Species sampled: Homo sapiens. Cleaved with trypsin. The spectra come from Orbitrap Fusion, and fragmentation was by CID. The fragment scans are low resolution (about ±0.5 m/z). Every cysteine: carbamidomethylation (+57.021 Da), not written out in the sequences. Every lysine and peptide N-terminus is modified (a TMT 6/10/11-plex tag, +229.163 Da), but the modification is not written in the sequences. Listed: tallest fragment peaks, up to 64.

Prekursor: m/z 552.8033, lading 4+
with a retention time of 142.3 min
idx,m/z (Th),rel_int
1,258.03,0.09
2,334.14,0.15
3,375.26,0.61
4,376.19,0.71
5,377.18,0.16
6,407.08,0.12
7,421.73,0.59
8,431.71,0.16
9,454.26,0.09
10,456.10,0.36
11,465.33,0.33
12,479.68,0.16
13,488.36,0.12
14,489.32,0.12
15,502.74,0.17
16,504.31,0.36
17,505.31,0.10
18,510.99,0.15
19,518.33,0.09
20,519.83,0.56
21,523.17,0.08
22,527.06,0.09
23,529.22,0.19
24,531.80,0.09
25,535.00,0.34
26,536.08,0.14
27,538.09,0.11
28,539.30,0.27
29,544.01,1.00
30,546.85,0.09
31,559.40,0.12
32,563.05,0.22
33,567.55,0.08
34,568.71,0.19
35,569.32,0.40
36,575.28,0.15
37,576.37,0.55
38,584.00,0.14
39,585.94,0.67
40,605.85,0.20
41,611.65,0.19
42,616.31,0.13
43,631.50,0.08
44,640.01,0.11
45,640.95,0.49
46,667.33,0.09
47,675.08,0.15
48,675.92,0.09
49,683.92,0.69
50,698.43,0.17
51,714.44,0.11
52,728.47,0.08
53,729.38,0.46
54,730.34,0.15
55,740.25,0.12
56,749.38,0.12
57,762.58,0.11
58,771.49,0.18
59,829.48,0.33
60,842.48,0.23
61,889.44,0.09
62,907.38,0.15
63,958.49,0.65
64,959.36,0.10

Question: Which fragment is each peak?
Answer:
  376.19 y1 +K
  504.31 y2 +Q
  667.33 y3 +Y
  519.83 y6 2+ +QEN
  576.37 y7 2+ +I
  683.92 y9 2+ +SQ
  740.25 y10 2+ +L
  616.31 b4
  729.38 b5 +L
  842.48 b6 +L
  465.33 b7 2+ +S
  529.22 b8 2+ +Q
  585.94 b9 2+ +I
  714.44 b11 2+ +QE
  771.49 b12 2+ +N
  631.50 y8-H2O 2+
  762.58 b12-H2O 2+
  377.18 y1 isotope
  505.31 y2 isotope
  730.34 b5 isotope

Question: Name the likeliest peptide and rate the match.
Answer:
- AAEDLLSQIQENYQK, high

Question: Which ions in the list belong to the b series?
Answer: b4, b5, b6, b7, b8, b9, b11 and b12.